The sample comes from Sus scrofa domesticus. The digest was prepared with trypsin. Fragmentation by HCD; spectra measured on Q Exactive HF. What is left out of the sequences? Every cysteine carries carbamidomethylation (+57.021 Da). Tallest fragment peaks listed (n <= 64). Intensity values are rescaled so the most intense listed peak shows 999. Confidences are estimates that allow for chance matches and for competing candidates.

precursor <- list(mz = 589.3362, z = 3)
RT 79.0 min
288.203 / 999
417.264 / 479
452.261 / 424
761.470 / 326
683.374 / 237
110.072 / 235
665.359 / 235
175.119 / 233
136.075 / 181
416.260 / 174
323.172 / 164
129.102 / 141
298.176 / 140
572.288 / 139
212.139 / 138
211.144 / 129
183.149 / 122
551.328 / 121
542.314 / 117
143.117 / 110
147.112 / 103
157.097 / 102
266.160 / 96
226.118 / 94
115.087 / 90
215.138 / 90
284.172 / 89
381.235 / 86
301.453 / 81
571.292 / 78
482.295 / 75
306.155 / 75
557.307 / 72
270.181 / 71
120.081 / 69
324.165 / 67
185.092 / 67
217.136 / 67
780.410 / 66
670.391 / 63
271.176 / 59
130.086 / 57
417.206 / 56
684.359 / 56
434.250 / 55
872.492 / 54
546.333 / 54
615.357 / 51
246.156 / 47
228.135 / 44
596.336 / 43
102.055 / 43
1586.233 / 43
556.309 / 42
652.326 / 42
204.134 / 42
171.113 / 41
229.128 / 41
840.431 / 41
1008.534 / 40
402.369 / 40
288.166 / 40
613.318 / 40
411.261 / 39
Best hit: SPLLAGGSPPQPIVPAHK (confidence 0.99)
Calculated mass: 1764.9887 Da
Bond coverage: 11 of 17
Observed mass: 1764.987 Da
Order not fixed by the main ion series: S1-P2, P9-Q11, P12-I13, P15-A16
Peak identities: y1 147.112, y2 284.172, y4 452.261, y5 551.328, y7 761.470, y7++ 381.235, y10++ 542.314, b2 185.092, b3 298.176, b4 411.261, b5 482.295, b7 596.336, b8 683.374, y1-H2O 129.102, y1-NH3 130.086, y2-H2O 266.160, y4-H2O 434.250, y8-NH3 872.492, b8-H2O 665.359, a2 157.097, a3 270.181, int(PAH) 306.155, int(PPQ) 323.172, int(PIVPAH) 615.357, imm. H 110.072